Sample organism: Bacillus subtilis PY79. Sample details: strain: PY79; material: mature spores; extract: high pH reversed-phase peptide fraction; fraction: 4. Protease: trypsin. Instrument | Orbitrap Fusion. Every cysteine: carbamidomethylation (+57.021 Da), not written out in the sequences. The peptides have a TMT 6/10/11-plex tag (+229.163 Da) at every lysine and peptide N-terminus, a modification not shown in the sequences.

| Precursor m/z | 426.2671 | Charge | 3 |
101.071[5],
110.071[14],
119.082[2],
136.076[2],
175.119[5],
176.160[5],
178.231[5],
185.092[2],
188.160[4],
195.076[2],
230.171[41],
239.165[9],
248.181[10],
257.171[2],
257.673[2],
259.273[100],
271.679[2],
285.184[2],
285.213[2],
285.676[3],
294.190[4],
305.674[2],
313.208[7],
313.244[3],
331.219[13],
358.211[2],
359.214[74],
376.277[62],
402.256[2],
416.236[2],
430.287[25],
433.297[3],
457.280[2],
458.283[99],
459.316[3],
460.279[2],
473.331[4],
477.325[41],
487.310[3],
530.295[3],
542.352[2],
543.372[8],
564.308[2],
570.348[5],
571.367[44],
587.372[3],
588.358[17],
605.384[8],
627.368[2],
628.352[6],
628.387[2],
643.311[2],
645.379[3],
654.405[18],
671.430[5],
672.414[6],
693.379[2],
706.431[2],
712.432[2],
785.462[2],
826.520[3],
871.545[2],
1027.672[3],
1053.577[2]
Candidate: EVLTQTK - 99%
Intensity explained: 66%
Bond coverage: 6 of 6
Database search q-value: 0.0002
Peak annotations: b2 (458.28) | b1 (359.21) | y1 (376.28) | b3 (571.37) | intact tag (230.17) | y2 (477.33) | a2 (430.29) | b4-H2O (654.41) | y3-NH3 (588.36) | a1 (331.22) | y2++ (239.17) | y3 (605.38) | a3 (543.37) | b4 (672.41) | Imm-Q (101.07) | y3-H2O++ (294.19) | y2-H2O (459.32) | y3-H2O (587.37) | y4 (706.43)